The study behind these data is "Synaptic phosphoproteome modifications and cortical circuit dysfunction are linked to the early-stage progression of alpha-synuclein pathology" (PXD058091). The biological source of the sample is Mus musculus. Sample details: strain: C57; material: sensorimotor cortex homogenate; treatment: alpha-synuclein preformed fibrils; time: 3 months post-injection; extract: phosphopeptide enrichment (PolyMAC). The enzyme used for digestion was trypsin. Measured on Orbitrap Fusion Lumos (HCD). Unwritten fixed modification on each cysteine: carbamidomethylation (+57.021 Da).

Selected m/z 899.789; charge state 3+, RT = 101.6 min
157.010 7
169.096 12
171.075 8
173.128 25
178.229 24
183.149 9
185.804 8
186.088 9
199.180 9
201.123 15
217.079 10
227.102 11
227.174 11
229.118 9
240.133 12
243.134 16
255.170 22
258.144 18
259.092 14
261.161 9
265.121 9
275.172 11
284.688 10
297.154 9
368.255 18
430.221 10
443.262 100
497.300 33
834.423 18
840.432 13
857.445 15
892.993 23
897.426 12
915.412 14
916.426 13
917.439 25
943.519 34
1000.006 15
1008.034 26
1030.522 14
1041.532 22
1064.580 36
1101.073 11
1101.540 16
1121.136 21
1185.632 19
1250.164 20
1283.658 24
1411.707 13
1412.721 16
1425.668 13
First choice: (+27.99)-LLIEMEQRLEQGQAIDDLMPAQK (0.85); another sequence or form (0.15)
Chemical formula: C115H193N31O39S2
Calculated mass: 2696.3513 Da
Matched intensity: 42%
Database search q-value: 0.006
Species: Mus musculus
Neutral mass: 2696.345 Da
Annotated peaks:
157.010 7 ?
169.096 12 ?
171.075 8 ?
173.128 25 ?
178.229 24 ?
183.149 9 ?
185.804 8 ?
186.088 9 ?
199.180 9 ?
201.123 15 ?
217.079 10 ?
227.102 11 ?
227.174 11 a2
229.118 9 ?
240.133 12 ?
243.134 16 ?
255.170 22 b2
258.144 18 y2-17
259.092 14 ?
261.161 9 ?
265.121 9 ?
275.172 11 y2
284.688 10 ?
297.154 9 int. PAQ
368.255 18 b3
430.221 10 ?
443.262 100 y4
497.300 33 b4
834.423 18 b14(2+)
840.432 13 ?
857.445 15 ?
892.993 23 ?
897.426 12 ?
915.412 14 ?
916.426 13 ?
917.439 25 y8
943.519 34 ?
1000.006 15 ?
1008.034 26 ?
1030.522 14 y9
1041.532 22 b8
1064.580 36 ?
1101.073 11 ?
1101.540 16 y10
1121.136 21 ?
1185.632 19 ?
1250.164 20 ?
1283.658 24 b10
1411.707 13 b11
1412.721 16 b11 M+1
1425.668 13 ?